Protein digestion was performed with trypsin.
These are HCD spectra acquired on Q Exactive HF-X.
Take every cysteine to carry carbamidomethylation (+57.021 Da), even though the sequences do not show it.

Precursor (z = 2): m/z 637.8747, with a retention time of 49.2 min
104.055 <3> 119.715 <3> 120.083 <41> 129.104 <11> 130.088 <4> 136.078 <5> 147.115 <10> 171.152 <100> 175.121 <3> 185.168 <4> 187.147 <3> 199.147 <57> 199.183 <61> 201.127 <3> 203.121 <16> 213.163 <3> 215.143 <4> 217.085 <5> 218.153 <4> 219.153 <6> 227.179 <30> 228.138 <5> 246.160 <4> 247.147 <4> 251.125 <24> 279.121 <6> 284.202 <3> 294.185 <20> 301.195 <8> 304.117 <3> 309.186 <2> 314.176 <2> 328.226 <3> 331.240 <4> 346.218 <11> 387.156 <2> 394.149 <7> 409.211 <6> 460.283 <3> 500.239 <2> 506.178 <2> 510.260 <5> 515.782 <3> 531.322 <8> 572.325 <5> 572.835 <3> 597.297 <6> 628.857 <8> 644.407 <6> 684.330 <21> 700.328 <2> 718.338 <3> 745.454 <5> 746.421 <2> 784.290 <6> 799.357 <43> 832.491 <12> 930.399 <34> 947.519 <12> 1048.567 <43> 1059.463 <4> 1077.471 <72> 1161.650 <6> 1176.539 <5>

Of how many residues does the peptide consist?
Length: 12 residues.

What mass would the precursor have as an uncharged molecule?
Taking the proton mass 1.00728 off the m/z and then multiplying by 2 gives 1273.735 Da.

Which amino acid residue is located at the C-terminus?
Lysine [K].

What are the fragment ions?
147.115 (y1) | 218.153 (y2) | 331.240 (y3) | 460.283 (y4) | 531.322 (y5) | 644.407 (y6) | 745.454 (y7) | 832.491 (y8) | 947.519 (y9) | 1048.567 (y10) | 1161.650 (y11) | 227.179 (b2) | 328.226 (b3) | 129.104 (y1-18) | 130.088 (y1-17) | 201.127 (y2-17) | 515.782 (y10-18^2) | 572.325 (y11-18^2) | 199.183 (a2) | 304.117 (TDS internal) | 314.176 (IAE internal)

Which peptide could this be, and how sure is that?
ILTDSTIAEIAK
ID confidence: 0.99
Competing matches: nothing close
Further peaks fit a co-eluting peptide: VVFMDSSTDFK, 2+, precursor 638.31. Ions: 199.147 (b2) | 294.185 (y2) | 346.218 (b3) | 409.211 (y3) | 510.260 (y4) | 597.297 (y5) | 684.330 (y6) | 799.357 (y7) | 930.399 (y8) | 1077.471 (y9) | 1176.539 (y10)